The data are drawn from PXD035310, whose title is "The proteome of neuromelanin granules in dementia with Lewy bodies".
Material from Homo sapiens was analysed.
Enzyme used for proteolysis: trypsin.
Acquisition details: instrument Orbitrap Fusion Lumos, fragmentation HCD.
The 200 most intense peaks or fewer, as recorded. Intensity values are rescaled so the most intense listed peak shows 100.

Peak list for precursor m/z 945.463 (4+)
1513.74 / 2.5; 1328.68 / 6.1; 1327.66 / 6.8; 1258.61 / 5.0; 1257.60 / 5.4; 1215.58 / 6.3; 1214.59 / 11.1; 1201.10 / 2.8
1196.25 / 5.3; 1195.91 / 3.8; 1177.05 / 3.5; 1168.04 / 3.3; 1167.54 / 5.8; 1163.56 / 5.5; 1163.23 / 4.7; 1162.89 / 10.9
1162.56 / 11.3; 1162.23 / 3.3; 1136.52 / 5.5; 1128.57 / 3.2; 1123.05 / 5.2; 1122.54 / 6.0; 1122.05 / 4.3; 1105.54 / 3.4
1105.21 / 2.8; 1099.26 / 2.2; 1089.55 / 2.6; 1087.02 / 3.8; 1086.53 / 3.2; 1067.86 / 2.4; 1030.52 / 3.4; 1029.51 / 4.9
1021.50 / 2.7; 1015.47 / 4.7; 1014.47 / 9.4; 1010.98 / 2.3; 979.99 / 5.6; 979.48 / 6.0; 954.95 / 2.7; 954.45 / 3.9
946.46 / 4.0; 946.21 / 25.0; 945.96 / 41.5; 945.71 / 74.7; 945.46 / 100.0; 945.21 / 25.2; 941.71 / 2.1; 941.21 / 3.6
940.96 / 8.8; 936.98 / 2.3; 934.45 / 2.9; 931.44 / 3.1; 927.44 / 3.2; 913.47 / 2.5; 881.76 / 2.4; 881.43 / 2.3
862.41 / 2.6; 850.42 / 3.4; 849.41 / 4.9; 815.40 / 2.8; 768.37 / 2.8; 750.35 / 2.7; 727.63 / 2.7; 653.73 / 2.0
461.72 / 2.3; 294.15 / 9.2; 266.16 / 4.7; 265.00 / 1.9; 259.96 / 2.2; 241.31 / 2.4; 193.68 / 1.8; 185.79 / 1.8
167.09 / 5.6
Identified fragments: 927.44 (y8), 1014.47 (y9), 1214.59 (y11), 979.48 (y18++), 1086.53 (y20++), 1122.05 (y21++), 1257.60 (y24++), 1162.56 (y33+++), 294.15 (b3), 266.16 (a3), 940.96 (precursor-H2O++++), 941.21 (precursor-NH3++++), 979.99 (y18++ isotope), 1015.47 (y9 isotope), 1087.02 (y20++ isotope), 1122.54 (y21++ isotope), 1123.05 (y21++ 2nd isotope), 1162.89 (y33+++ isotope), 1163.23 (y33+++ 2nd isotope), 1163.56 (y33+++ 3rd isotope), 1215.58 (y11 isotope)
Best match: HVGDLGNVTADK(cm)DGVADVSIEDSVISLSGDHC(cam)IIGR
Confidence in the match: 35%
Runners-up: something unlisted, probability 65%
Observed mass: 3777.823 Da